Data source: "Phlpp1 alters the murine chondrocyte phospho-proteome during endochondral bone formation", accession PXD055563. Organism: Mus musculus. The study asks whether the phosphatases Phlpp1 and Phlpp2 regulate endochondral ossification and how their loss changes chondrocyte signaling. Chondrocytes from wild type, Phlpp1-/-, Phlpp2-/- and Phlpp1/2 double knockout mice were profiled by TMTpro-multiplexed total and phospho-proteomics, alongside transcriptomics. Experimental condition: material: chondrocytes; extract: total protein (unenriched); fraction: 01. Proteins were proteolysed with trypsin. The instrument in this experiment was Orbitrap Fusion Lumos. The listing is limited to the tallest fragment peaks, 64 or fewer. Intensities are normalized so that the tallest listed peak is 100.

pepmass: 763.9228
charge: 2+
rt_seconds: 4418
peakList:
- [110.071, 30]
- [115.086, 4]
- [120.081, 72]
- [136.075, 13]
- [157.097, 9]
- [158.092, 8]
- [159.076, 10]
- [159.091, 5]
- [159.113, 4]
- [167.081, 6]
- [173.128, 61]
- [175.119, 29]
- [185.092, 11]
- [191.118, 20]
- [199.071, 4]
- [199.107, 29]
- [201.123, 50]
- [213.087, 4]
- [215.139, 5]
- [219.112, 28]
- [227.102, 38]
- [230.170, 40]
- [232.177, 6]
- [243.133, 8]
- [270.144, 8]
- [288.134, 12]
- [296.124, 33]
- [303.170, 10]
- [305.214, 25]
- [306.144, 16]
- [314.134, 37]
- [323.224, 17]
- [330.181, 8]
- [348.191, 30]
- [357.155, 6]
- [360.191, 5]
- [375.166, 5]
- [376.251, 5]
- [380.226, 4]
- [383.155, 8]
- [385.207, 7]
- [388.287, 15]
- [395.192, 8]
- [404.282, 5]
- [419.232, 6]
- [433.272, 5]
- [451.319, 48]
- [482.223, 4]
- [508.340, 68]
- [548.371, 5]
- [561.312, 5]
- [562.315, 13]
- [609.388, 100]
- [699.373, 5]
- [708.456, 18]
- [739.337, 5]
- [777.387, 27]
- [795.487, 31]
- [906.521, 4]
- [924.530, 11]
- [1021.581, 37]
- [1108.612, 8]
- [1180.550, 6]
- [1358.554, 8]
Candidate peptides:
1. SIFASPESVTGK(+304.21) | confident, 99%
Calculated monoisotopic mass: 1525.8313 Da
Error: -0.1 ppm
Explained intensity: 70%
Order taken from the database: S1-I2
Peak assignments: 120.081: imm F, 157.097: SP-CO internal, 159.076: AS internal, 167.081: SP-H2O internal, 173.128: a2+, 185.092: SP internal, 191.118: FA-CO internal, 199.107: PE-CO internal, 201.123: b2+, 219.112: FA internal, 227.102: PE internal, 288.134: FAS-H2O internal, 296.124: SPE-H2O internal, 305.214: whole tag, 306.144: FAS internal, 314.134: SPE internal, 330.181: b3-H2O+, 348.191: b3+, 419.232: b4+, 451.319: y1+, 508.340: y2+, 609.388: y3+, 708.456: y4+, 795.487: y5+, 906.521: y6-H2O+, 924.530: y6+, 1021.581: y7+, 1108.612: y8+